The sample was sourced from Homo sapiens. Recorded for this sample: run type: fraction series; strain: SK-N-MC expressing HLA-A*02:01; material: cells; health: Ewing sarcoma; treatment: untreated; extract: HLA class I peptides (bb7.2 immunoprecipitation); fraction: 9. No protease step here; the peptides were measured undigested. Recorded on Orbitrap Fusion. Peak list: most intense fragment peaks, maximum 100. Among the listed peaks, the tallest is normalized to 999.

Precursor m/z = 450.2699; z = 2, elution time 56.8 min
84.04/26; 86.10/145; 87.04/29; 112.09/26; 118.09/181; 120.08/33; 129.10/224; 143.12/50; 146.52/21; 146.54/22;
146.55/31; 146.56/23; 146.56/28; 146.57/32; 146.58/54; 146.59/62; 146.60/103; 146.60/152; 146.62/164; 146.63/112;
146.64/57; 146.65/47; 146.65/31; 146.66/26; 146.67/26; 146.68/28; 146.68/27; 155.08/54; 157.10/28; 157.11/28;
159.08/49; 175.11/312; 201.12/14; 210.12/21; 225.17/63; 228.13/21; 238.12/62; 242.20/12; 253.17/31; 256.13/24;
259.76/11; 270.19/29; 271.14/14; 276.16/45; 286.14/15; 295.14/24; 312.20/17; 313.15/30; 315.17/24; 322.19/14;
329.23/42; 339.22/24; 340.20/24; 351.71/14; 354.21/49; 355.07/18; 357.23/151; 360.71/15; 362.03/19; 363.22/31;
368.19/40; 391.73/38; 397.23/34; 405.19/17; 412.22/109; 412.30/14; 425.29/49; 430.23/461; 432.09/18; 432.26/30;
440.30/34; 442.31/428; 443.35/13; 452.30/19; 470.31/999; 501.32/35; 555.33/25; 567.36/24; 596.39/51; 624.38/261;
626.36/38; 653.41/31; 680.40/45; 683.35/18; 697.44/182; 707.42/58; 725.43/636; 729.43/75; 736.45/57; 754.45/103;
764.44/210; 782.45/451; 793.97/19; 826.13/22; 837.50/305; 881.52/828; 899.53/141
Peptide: RLSIPGTGV
Est. probability: 99%
Not ruled out: none found
Mods: none
Elemental formula: C39H70N12O12
Calculated mass: 898.5236 Da
Error: +1.8 ppm
Share of listed intensity explained: 62%
Backbone bonds with an ion: 7 of 8
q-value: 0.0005
From protein: Netrin receptor UNC5B (UNC5B, Q8IZJ1)
Position in protein: 555-563
Organism: Homo sapiens
Precursor neutral mass: 898.525 Da
Assignments:
- 86.10: L/I immonium
- 112.09: R-NH3 immonium
- 118.09: y1
- 155.08: internal PG
- 157.10: y2-H2O
- 159.08: internal GT
- 175.11: y2
- 201.12: internal LS
- 238.12: internal PGT-H2O
- 242.20: a2
- 253.17: b2-NH3
- 256.13: internal PGT
- 270.19: b2
- 276.16: y3
- 313.15: internal PGTG
- 315.17: y4-H2O
- 329.23: a3
- 339.22: b3-H2O
- 340.20: b3-NH3
- 354.21: b7-H2O 2+
- 357.23: b3
- 363.22: b7 2+
- 391.73: b8 2+
- 412.22: y5-H2O
- 430.23: y5
- 442.31: a4
- 452.30: b4-H2O
- 470.31: b4
- 567.36: b5
- 596.39: a6
- 624.38: b6
- 697.44: a7
- 707.42: b7-H2O
- 725.43: b7
- 754.45: a8
- 764.44: b8-H2O
- 782.45: b8
- 899.53: parent